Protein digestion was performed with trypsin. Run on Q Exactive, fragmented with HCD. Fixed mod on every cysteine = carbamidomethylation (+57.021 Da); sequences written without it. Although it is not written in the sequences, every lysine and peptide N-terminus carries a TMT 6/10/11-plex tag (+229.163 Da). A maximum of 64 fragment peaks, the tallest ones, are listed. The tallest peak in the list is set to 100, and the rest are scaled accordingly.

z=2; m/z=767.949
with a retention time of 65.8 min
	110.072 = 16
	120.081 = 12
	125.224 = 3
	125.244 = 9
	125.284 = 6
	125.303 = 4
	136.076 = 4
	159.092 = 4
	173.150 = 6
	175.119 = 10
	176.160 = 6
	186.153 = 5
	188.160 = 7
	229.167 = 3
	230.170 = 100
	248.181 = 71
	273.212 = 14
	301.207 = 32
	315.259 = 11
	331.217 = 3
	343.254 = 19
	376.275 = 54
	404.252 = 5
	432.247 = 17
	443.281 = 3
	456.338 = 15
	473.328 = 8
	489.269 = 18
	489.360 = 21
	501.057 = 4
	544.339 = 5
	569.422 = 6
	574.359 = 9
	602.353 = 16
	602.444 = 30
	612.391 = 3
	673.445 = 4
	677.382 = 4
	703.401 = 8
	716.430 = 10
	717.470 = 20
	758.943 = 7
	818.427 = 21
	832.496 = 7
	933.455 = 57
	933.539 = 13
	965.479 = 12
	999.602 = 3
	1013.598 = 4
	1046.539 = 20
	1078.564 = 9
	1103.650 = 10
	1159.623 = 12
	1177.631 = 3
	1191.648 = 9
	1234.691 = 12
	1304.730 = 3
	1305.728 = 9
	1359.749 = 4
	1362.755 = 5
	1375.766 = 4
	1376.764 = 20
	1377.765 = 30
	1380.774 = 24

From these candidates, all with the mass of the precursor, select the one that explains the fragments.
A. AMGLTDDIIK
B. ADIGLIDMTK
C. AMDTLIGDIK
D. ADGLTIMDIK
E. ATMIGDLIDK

The answer is AMGLTDDIIK, option A.

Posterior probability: 99%
Fragment assignments:
230.170 → cleaved tag
933.455 → b7
376.275 → y1
301.207 → b1
602.444 → y3
818.427 → b6
489.360 → y2
717.470 → y4
1046.539 → b8
489.269 → b3
432.247 → b2
602.353 → b4
273.212 → a1
933.539 → y6
1159.623 → b9
1234.691 → y9
1103.650 → y8
574.359 → a4
703.401 → b5
832.496 → y5
758.943 → prec-H2O(2+)
404.252 → a2